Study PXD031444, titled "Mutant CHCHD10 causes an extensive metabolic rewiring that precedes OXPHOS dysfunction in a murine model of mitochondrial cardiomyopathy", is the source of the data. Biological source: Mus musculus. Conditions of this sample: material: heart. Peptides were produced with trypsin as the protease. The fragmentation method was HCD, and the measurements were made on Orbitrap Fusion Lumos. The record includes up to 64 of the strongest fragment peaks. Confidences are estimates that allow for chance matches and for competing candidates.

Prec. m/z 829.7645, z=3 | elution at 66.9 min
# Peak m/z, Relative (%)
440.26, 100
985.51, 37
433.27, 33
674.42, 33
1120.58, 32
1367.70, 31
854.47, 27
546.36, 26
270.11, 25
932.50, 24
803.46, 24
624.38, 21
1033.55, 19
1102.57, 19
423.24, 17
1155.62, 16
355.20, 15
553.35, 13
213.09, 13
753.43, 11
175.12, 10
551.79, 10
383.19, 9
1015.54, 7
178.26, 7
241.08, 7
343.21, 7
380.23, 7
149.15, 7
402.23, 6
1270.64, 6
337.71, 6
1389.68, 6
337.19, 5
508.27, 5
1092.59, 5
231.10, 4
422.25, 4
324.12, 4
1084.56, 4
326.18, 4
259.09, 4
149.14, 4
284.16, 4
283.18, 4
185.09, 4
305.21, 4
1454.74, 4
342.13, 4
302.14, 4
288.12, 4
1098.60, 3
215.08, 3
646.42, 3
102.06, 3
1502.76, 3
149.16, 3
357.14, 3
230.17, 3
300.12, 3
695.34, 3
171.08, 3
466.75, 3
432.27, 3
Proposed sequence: [TMTpro]-QLQEETSPDGIMTEALPPAR
Confidence: 99%
Competing matches: none found
Modified residues: a TMTpro tag on the N-terminus; Precursor mass error: +2.8 ppm; Cleavages seen: 18 of 19; Source protein: NADH dehydrogenase [ubiquinone] 1 beta subcomplex subunit 9 (Ndufb9, Q9CQJ8); Position in protein: 139-158; Taxon: Mus musculus; Measured neutral mass: 2486.272 Da
What each peak is: 102.06 [imm E], 175.12 [y1], 185.09 [int SP], 213.09 [int PD], 231.10 [int ET], 241.08 [int EE-H2O], 259.09 [int EE], 270.11 [int PDG], 300.12 [int SPD], 302.14 [int TEA], 305.21 [cleaved tag], 326.18 [y3-NH3], 343.21 [y3], 357.14 [int SPDG], 383.19 [int PDGI], 422.25 [y4-H2O], 423.24 [y4-NH3], 433.27 [b1], 440.26 [y4], 546.36 [b2], 553.35 [y5], 624.38 [y6], 646.42 [a3], 674.42 [b3], 753.43 [y7], 803.46 [b4], 854.47 [y8], 932.50 [b5], 985.51 [y9], 1015.54 [b6-H2O], 1033.55 [b6], 1092.59 [a7], 1098.60 [y10], 1102.57 [b7-H2O], 1120.58 [b7], 1155.62 [y11], 1270.64 [y12], 1367.70 [y13], 1389.68 [b10], 1454.74 [y14], 1502.76 [b11]